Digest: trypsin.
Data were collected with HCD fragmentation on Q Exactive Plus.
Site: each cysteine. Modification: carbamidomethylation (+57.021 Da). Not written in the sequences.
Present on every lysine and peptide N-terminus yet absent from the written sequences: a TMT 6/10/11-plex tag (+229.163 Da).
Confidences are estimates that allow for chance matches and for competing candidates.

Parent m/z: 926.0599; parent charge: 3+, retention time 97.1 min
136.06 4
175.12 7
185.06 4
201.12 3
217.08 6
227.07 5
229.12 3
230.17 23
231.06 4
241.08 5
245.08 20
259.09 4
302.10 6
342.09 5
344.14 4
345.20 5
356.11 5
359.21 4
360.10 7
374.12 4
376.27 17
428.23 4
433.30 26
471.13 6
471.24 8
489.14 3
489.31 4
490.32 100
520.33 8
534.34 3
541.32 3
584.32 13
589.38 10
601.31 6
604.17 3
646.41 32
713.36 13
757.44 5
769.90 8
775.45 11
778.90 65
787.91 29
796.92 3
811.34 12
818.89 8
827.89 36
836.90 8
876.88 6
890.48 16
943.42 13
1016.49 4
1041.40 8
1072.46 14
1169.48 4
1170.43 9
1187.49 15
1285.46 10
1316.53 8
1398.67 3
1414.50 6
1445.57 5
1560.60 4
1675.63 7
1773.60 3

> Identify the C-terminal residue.
K, that is, lysine.

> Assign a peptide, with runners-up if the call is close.
DGS[+79.9663]LEDDEDEEDDLDEGVGGK
ID confidence: secure

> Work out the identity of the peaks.
DL-CO internal 201.12 | ED-CO internal 217.08 | ED-H2O internal 227.07 | DL internal 229.12 | cleaved tag 230.17 | DD internal 231.06 | EE-H2O internal 241.08 | ED internal 245.08 | EE internal 259.09 | DEG internal 302.10 | EDD-H2O internal 342.09 | DDL internal 344.14 | b1 345.20 | EDE-H2O internal 356.11 | EDD internal 360.10 | EDE internal 374.12 | y1 376.27 | y2 433.30 | b3-H3PO4 471.24 | EDDE internal 489.14 | y3 490.32 | b4-H3PO4 584.32 | y4 589.38 | y5 646.41 | b5-H3PO4 713.36 | y6-H2O 757.44 | y6 775.45 | b5 811.34 | y7 890.48 | b7-H3PO4 943.42 | b7 1041.40 | b8-H3PO4 1072.46 | b8 1170.43 | b9-H3PO4 1187.49 | b9 1285.46 | b10-H3PO4 1316.53 | b10 1414.50 | b11-H3PO4 1445.57 | b12-H3PO4 1560.60 | b13-H3PO4 1675.63 | b13 1773.60

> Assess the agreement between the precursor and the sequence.
Calc. m/z 926.0585, error +1.5 ppm.

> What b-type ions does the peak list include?
b1, b5, b7, b8, b9, b10 and b13.